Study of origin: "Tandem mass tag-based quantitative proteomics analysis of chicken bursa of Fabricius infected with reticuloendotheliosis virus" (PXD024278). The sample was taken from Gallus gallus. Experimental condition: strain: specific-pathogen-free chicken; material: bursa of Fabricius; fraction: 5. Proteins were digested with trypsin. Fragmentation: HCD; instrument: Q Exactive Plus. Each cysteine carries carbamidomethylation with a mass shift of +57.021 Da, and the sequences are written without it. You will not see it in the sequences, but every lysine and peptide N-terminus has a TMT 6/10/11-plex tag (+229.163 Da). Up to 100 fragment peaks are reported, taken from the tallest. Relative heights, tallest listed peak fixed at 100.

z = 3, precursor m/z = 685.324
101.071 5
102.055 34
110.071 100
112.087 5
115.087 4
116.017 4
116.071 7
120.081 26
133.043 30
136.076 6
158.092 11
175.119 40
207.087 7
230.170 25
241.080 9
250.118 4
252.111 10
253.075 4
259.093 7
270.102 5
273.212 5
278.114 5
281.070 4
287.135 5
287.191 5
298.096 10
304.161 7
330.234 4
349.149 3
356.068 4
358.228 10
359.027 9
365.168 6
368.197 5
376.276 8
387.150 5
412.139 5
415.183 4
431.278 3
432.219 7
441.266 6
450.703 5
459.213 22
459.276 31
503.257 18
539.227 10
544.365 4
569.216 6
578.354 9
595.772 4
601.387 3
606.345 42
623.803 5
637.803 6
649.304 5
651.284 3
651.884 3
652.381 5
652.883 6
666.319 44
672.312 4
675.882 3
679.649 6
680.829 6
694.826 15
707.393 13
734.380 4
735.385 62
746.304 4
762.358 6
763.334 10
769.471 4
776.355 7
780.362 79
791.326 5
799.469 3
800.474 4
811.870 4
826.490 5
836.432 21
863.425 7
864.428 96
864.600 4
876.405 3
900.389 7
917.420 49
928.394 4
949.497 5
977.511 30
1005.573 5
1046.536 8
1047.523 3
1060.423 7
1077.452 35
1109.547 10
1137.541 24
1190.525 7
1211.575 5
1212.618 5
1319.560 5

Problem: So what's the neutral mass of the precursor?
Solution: The value is 2052.950 Da, the product of (m/z − 1.00728) and 3.

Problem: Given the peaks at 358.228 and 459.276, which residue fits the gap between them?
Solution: The gap amounts to 101.048; the matching residue is threonine (T) at residue mass 101.048.

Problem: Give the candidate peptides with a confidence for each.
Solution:
1) GATFEELCHNYAQER, firm

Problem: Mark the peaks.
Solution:
175.12  y1
304.16  y2
432.22  y3
503.26  y4
666.32  y5
780.36  y6
917.42  y7
459.21  y7++
1077.45  y8
539.23  y8++
1190.53  y9
595.77  y9++
287.19  b1
358.23  b2
459.28  b3
606.35  b4
735.39  b5
864.43  b6
977.51  b7
1137.54  b8
637.80  b9++
694.83  b10++
776.36  b11++
811.87  b12++
158.09  y1-NH3
287.14  y2-NH3
762.36  y6-H2O
763.33  y6-NH3
900.39  y7-NH3
450.70  y7-NH3++
1060.42  y8-NH3
651.28  y10-H2O++
441.27  b3-H2O
330.23  a2
431.28  a3
707.39  a5
836.43  a6
1109.55  a8
679.65  precursor-NH3+++
241.08  int EE-H2O
250.12  int NY-CO
252.11  int HN
259.09  int EE
270.10  int CH-CO
278.11  int NY
298.10  int CH
349.15  int NYA
412.14  int CHN
101.07  Imm-Q
102.06  Imm-E
110.07  Imm-H
112.09  Imm-R-NH3
120.08  Imm-F
133.04  Imm-C(cam)
136.08  Imm-Y
230.17  whole tag

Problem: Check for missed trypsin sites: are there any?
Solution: Missed cleavages: none.

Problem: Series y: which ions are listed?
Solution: y1, y2, y3, y4, y5, y6, y7, y8 and y9.

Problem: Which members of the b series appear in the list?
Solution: b1, b2, b3, b4, b5, b6, b7, b8, b9, b10, b11 and b12.